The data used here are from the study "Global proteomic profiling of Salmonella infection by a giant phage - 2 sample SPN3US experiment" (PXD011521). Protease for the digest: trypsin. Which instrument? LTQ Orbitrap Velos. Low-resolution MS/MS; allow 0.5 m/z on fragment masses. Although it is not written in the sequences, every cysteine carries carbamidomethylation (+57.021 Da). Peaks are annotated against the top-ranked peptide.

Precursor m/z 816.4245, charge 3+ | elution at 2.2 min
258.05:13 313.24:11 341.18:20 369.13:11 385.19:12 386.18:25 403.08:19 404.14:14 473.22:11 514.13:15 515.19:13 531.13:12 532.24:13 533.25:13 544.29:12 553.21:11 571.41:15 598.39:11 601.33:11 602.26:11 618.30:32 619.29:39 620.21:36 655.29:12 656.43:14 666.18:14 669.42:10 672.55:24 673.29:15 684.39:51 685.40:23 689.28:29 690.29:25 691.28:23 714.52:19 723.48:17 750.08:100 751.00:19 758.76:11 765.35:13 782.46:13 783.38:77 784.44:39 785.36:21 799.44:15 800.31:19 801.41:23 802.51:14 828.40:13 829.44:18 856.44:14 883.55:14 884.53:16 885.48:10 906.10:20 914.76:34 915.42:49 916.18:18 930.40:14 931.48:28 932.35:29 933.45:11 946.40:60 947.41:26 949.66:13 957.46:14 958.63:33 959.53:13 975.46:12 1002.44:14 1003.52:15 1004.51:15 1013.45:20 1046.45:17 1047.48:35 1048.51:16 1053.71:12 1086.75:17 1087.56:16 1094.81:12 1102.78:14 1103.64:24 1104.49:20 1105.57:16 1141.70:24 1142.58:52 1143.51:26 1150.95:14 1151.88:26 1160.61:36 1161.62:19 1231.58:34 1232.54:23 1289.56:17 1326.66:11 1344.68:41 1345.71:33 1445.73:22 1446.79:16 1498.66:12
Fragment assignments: 404.14 y3; 532.24 y4; 619.29 y5; 690.29 y6; 931.48 y8; 1002.44 y9; 341.18 b4; 684.39 b7; 783.38 b8; 946.40 b9; 1047.48 b10; 1160.61 b11; 1231.58 b12; 1344.68 b13; 1445.73 b14; 723.48 b14 2+; 915.42 b18 2+; 958.63 b19 2+; 1086.75 b21 2+; 258.05 y2-H2O; 386.18 y3-H2O; 602.26 y5-NH3; 800.31 y7-H2O; 553.21 b6-H2O; 765.35 b8-H2O; 1142.58 b11-H2O; 1326.66 b13-H2O; 714.52 b14-H2O 2+; 750.08 b15-H2O 2+; 906.10 b18-H2O 2+; 949.66 b19-H2O 2+; 1141.70 b22-H2O 2+; 313.24 a4; 673.29 y6-NH3 or b13 2+; 685.40 b7 isotope; 784.44 b8 isotope; 947.41 b9 isotope; 1048.51 b10 isotope; 1143.51 b11-H2O isotope; 1161.62 b11 isotope; 1232.54 b12 isotope; 1345.71 b13 isotope; 1446.79 b14 isotope
Top candidate: GALVDDIVYTIALTAIQASQQQQ(deam) [0.50]; alternatively GALVDDIVYTIALTAIQASQ(deam)QQQ [0.25]; alternatively GALVDDIVYTIALTAIQASQQQ(deam)Q [0.15]; alternatively GALVDDIVYTIALTAIQASQQ(deam)QQ [0.05]
The doubt is over which residue is modified.